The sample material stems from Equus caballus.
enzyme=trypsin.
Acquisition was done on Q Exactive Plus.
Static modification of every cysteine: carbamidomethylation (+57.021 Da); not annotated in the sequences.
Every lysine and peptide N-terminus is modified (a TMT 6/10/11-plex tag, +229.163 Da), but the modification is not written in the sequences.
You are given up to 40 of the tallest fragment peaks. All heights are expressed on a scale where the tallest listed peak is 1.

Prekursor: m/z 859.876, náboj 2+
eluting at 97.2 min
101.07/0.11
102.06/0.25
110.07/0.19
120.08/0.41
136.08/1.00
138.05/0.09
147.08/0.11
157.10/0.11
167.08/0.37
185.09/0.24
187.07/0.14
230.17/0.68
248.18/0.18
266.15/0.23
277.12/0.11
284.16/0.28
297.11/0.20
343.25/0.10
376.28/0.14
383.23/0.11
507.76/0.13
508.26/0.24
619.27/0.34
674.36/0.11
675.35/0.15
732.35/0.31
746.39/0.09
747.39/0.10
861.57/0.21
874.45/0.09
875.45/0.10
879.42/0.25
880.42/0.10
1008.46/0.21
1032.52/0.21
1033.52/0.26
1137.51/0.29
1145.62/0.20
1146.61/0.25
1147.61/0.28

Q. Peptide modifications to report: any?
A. No, there is none to report.

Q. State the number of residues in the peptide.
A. Length: 12 residues.

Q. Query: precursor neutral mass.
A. Neutral mass = 2 × (m/z − 1.00728) = 1717.737 Da.

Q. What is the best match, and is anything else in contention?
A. NCDLFEEVGEYD
Confidence: near certain
Runners-up: n/a

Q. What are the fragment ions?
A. 136.08 (Y immonium), 230.17 (intact tag), 120.08 (F immonium), 619.27 (b3), 732.35 (b4), 1137.51 (b7), 879.42 (b5), 102.06 (E immonium), 1008.46 (b6), 297.11 (y2)

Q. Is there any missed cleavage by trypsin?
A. Zero.

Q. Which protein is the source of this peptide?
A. Albumin (ALB, P35747), residues 414 to 425.

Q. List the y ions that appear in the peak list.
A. y2.